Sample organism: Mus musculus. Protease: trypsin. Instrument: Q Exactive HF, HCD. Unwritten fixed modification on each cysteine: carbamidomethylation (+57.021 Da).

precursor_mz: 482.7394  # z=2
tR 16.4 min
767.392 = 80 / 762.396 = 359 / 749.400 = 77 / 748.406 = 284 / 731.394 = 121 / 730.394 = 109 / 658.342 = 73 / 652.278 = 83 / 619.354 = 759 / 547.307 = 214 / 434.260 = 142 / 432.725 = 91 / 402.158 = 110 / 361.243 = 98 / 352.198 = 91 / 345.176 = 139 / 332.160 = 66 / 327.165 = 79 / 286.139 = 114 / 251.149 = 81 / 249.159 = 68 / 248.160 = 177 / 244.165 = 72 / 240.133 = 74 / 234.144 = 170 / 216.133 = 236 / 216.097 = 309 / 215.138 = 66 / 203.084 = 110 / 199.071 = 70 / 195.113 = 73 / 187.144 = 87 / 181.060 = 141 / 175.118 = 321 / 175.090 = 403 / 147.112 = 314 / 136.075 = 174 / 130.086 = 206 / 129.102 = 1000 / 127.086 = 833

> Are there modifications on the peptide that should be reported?
None to report.

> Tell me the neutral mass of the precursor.
The calculation (m/z − 1.00728) × 2 returns 963.464 Da.

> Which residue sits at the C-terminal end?
K (lysine).

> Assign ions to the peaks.
y1 +K = 147.112, y2 +T = 248.160, y3 +I = 361.243, y5 +GE = 547.307, y7 +SQ = 762.396, b2 +AM = 203.084, y1-H2O = 129.102, y1-NH3 = 130.086, y6-NH3 = 658.342, a2 = 175.090, int SQGE = 402.158

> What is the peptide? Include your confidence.
1) AMSQGEITK (very high, 99%)

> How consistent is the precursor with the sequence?
m/z (calc) = 482.7420; error = -5.5 ppm.